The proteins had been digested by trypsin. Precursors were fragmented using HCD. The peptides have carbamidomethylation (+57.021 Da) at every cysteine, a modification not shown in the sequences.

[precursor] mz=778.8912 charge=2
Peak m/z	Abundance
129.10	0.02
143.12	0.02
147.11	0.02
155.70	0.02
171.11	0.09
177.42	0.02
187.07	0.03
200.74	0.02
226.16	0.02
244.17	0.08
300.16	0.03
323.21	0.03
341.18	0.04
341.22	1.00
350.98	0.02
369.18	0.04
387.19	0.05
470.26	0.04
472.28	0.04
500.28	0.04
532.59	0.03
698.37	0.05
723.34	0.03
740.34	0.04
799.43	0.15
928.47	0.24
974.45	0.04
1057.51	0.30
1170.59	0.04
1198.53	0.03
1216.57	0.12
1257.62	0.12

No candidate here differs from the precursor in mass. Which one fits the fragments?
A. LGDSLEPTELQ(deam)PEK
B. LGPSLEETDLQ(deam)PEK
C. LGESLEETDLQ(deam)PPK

LGESLEETDLQ(deam)PPK, listed as C.

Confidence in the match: very strong, 99%
Matched peaks:
y1-H2O 129.10
a2 143.12
y1 147.11
b2 171.11
GE internal 187.07
y2-H2O 226.16
y2 244.17
b3 300.16
y3-H2O 323.21
y3 341.22
b4-H2O 369.18
b4 387.19
y4 470.26
a5 472.28
b5 500.28
y6 698.37
y7 799.43
y8 928.47
b9 974.45
y9 1057.51
y10 1170.59
b11 1216.57
y11 1257.62